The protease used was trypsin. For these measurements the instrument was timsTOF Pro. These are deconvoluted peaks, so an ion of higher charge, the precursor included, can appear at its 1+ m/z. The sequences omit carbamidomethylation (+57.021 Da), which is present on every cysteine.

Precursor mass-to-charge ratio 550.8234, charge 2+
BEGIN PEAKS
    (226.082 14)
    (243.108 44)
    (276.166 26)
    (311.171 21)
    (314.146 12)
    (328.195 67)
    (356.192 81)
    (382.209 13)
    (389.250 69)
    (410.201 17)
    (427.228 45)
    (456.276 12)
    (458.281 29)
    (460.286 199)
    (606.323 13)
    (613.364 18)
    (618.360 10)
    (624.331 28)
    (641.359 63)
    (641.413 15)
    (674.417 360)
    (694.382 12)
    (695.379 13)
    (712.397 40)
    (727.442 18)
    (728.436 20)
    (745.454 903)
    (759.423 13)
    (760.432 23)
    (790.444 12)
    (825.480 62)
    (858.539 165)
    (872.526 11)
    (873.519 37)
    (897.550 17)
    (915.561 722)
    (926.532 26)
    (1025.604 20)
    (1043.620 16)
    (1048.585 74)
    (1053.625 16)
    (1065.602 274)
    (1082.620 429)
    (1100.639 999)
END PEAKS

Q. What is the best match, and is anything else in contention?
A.
1) GQGIAK(hib)ALTR	90%

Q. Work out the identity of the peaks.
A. 226.082 (b3-NH3), 243.108 (b3), 276.166 (y2), 328.195 (a4), 356.192 (b4), 389.250 (y3), 410.201 (b5-NH3), 427.228 (b5), 458.281 (y8++), 460.286 (y4), 613.364 (a6), 624.331 (b6-NH3), 641.359 (b6), 674.417 (y5), 694.382 (b7-H2O), 712.397 (b7), 727.442 (y6-H2O), 745.454 (y6), 825.480 (b8), 858.539 (y7), 897.550 (y8-H2O), 915.561 (y8), 926.532 (b9), 1025.604 (y9-H2O), 1043.620 (y9), 1100.639 (parent)

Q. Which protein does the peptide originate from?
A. N-acetyltransferase 8B (Nat8b-ps, E0CYC6), residues 160 to 169 (other genes whose proteins hold it: 2).